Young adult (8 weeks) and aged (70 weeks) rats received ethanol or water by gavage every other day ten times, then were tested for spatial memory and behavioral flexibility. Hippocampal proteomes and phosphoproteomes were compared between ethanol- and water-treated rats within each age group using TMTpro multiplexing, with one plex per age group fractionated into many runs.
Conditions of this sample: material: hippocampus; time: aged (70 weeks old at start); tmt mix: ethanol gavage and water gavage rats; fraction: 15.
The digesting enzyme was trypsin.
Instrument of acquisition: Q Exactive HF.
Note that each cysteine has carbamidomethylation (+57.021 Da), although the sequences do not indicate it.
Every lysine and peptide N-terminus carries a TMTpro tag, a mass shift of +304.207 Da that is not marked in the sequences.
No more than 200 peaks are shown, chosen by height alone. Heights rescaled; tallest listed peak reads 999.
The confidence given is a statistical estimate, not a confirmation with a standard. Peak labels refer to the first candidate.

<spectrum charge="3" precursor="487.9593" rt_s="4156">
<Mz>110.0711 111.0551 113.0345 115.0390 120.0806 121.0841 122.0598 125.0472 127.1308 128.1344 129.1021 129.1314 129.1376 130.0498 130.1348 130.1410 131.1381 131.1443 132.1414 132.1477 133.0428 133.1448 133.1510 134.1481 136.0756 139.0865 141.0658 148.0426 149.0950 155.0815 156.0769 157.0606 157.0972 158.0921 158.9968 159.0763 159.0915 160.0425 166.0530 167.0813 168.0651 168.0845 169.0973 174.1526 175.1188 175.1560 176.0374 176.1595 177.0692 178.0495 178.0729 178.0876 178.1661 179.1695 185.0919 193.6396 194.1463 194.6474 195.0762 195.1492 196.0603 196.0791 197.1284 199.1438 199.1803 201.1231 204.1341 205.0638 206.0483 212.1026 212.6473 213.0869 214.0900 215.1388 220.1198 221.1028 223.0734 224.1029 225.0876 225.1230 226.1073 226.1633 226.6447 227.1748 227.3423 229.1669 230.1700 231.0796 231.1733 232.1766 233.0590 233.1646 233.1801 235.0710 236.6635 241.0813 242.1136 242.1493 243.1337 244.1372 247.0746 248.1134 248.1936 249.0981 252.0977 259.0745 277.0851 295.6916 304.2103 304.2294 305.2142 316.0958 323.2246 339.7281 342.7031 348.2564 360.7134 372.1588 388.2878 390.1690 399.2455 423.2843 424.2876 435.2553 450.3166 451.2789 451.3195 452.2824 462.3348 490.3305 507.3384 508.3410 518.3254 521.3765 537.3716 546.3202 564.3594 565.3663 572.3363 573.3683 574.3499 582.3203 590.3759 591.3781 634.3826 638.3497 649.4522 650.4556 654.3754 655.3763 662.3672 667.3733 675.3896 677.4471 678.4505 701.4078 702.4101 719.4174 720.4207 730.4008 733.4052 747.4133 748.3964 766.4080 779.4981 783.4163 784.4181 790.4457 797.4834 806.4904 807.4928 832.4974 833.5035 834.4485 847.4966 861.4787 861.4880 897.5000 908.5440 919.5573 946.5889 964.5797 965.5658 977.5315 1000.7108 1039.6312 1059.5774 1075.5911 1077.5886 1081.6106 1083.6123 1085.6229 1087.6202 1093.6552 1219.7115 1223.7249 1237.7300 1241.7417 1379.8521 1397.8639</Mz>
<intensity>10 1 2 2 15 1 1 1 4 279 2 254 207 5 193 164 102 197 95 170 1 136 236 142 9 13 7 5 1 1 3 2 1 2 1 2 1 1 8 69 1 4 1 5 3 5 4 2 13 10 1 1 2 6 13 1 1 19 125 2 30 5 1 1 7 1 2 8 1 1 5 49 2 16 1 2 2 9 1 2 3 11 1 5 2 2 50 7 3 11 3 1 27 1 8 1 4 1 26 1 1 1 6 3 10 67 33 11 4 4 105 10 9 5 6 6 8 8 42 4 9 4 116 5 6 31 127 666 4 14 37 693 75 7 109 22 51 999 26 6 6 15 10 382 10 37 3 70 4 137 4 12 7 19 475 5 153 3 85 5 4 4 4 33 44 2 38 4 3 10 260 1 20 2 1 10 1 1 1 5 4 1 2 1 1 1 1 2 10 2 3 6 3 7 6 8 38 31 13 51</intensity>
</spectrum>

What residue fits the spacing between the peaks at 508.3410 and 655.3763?
They sit 147.0353 apart, and that matches methionine (M) with oxidation (residue mass 147.0354).

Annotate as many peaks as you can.
  565.3663 b2
  508.3410 y2
  452.2824 b1
  678.4505 b3
  591.3781 y3-64
  128.1344 tag reporter
  807.4928 b4
  129.1314 tag reporter
  133.1510 tag reporter
  129.1376 tag reporter
  131.1443 tag reporter
  130.1348 tag reporter
  132.1477 tag reporter
  130.1410 tag reporter
  134.1481 tag reporter
  655.3763 y3
  133.1448 tag reporter
  451.3195 y1
  424.2876 a1
  537.3716 a2
  305.2142 tag ion
  131.1381 tag reporter
  132.1414 tag reporter
  720.4207 y4-64
  650.4556 a3
  259.0745 int. EM(+15.99)-18
  779.4981 a4
  784.4181 y4
  638.3497 y3-17
  277.0851 int. EM(+15.99)
  766.4080 y4-18
  243.1337 int. LE
  833.5035 y5-64
  215.1388 int. LE-28
  120.0806 imm(F)
  490.3305 y2-18
  177.0692 int. M(+15.99)G-28
  226.1633 y1^2
  205.0638 int. M(+15.99)G
  372.1588 int. LEM(+15.99)-18
  199.1803 int. LL-28
  227.1748 int. LL
  390.1690 int. LEM(+15.99)
  127.1308 tag reporter
  946.5889 y6-64
  225.1230 int. LE-18
  244.1372 int. LE isotope
  178.0729 int. M(+15.99)G-28 isotope
  121.0841 imm(F) isotope
  897.5000 y5

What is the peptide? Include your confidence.
FLLEM(+15.99)GK 99%

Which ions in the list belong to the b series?
b1, b2, b3 and b4.

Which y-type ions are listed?
y1, y2, y3, y4 and y5.